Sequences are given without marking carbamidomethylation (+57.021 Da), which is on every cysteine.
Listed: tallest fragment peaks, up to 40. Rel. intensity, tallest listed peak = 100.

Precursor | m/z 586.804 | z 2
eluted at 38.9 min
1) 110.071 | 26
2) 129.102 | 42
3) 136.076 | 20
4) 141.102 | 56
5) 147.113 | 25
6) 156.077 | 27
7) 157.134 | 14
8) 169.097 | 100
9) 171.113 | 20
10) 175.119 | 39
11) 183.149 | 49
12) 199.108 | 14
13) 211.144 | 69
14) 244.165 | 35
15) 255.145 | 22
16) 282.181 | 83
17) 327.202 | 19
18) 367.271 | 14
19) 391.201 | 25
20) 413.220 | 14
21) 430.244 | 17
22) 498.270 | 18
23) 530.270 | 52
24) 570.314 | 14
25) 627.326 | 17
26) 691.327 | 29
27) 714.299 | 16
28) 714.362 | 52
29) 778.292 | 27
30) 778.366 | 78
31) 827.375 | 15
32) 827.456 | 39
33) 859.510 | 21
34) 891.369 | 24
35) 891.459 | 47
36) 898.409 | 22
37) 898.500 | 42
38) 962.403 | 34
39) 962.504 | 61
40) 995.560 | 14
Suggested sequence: LPALSGQDM(ox)PK
Probability: 99%
Elemental formula: C50H85N13O17S
Theoretical neutral mass: 1171.5907 Da
Explained intensity: 26%
Bond coverage: 5 of 10
Source protein: MAP7 domain-containing protein 2 (MAP7D2, Q96T17)
Taxon: Homo sapiens
Order not fixed by the main ion series: L1-P2, L4-D8
Ions assigned: 129.102 = y1-H2O | 147.113 = y1 | 183.149 = a2 | 211.144 = b2 | 244.165 = y2 | 282.181 = b3 | 327.202 = y3-CH4SO | 391.201 = y3

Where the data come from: Origin (species): Homo sapiens. Experimental condition: clinical group: histologically normal; time: adult; material: frontal cortex; extract: basic reversed-phase peptide fractionation; method: basic reversed-phase fractionation, LTQ Orbitrap Elite; fraction: 16. Protein digestion was performed with trypsin. Frag. method: HCD.